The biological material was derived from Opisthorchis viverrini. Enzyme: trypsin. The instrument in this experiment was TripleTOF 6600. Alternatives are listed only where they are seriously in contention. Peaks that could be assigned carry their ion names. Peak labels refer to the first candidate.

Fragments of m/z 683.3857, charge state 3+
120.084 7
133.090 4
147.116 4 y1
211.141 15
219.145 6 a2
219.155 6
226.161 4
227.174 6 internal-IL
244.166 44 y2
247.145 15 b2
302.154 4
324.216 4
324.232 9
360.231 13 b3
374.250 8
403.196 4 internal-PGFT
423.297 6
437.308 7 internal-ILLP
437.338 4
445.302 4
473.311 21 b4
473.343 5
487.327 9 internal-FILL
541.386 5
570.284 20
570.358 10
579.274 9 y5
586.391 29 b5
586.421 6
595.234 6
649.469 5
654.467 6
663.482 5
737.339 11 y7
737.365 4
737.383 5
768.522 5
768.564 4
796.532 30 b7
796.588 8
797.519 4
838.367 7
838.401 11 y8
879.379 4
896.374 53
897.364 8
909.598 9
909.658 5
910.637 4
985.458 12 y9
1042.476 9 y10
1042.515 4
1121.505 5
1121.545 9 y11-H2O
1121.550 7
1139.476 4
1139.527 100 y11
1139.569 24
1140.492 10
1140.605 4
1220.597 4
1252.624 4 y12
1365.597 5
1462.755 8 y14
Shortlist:
- VFILLPLIPGFTGTYGDPK	99%
Mods: none
Chemical formula: C101H154N20O25
Share of listed intensity explained: 52%
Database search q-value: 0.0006
Precursor neutral mass: 2047.135 Da
Residues whose order the peaks leave open: V1-F2, P6-L7, G13-T14, Y15-D17